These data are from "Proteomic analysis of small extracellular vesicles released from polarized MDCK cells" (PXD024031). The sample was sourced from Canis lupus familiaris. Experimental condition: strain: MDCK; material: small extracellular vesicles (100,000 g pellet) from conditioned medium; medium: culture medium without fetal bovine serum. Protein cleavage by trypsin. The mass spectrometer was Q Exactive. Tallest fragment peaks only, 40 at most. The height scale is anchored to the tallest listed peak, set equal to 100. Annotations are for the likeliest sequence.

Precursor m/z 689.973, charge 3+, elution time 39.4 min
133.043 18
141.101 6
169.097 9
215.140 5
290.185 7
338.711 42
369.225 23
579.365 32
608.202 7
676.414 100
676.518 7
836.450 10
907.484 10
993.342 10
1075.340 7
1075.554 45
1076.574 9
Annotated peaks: 369.225 y3 +PPR; 579.365 y5 +PL; 290.185 y5^2+; 676.414 y6 +P; 338.711 y6^2+; 836.450 y7 +C(+57.02); 907.484 y8 +A; 608.202 b6; 993.342 b10; 141.101 int. AP-28; 169.097 int. AP; 133.043 imm(C(cam))
Assignment: SSSDAC(+57.02)GPC(+57.02)APAAC(+57.02)PPLPPR
How sure: 0.90
Chemical formula: C84H134N26O29S3
Calculated mass: 2066.8972 Da
Matched intensity: 79%
Bond coverage: 7 of 19
From protein: Insulin-like growth factor-binding protein 7 (IGFBP7, A0A8I3P1V2)
Protein positions: 27-46
Protein's organism: Canis lupus
Specificity: one end was not made by the enzyme